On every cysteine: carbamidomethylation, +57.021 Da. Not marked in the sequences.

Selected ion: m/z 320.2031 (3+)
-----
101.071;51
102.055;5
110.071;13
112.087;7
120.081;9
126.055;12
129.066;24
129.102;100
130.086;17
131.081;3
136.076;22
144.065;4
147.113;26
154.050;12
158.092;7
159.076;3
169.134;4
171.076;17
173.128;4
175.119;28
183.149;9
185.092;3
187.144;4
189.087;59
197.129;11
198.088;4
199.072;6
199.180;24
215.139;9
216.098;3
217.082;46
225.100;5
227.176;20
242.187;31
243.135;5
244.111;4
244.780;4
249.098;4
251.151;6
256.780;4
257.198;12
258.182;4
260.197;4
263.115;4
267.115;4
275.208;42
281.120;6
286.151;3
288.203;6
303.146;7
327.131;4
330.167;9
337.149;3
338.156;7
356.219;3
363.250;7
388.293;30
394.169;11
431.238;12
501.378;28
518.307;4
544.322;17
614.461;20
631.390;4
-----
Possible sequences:
  GASEILLKK (toss-up, 50%)
  GASEIILKK (toss-up, 50%)
Neutral mass: 957.587 Da
Peak assignments (top candidate):
-----
101.071;51 a2
102.055;5 imm. E
110.071;13 none
112.087;7 none
120.081;9 none
126.055;12 none
129.066;24 b2
129.102;100 y1-H2O
130.086;17 y1-NH3
131.081;3 none
136.076;22 none
144.065;4 none
147.113;26 y1
154.050;12 none
158.092;7 none
159.076;3 none
169.134;4 none
171.076;17 none
173.128;4 none
175.119;28 none
183.149;9 none
185.092;3 none
187.144;4 none
189.087;59 none
197.129;11 none
198.088;4 b3-H2O
199.072;6 none
199.180;24 none
215.139;9 none
216.098;3 b3
217.082;46 none
225.100;5 none
227.176;20 none
242.187;31 none
243.135;5 none
244.111;4 none
244.780;4 none
249.098;4 none
251.151;6 none
256.780;4 none
257.198;12 y2-H2O
258.182;4 y2-NH3
260.197;4 none
263.115;4 none
267.115;4 none
275.208;42 y2
281.120;6 none
286.151;3 none
288.203;6 none
303.146;7 none
327.131;4 b4-H2O
330.167;9 SEI internal
337.149;3 none
338.156;7 none
356.219;3 EIL internal
363.250;7 y6-H2O^2
388.293;30 y3
394.169;11 none
431.238;12 none
501.378;28 y4
518.307;4 none
544.322;17 none
614.461;20 y5
631.390;4 none
-----

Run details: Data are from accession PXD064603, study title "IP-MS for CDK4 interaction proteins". The material is from Homo sapiens. Experimental condition: strain: HEK-293T; material: cells; genotype: Flag empty vector; treatment: anti-Flag immunoprecipitation; time: 48 h after transfection; extract: Flag M2-agarose pull-down, SDS-PAGE. Cleaved with trypsin. Peptides were fragmented with HCD and the spectra were recorded on Orbitrap Fusion Lumos.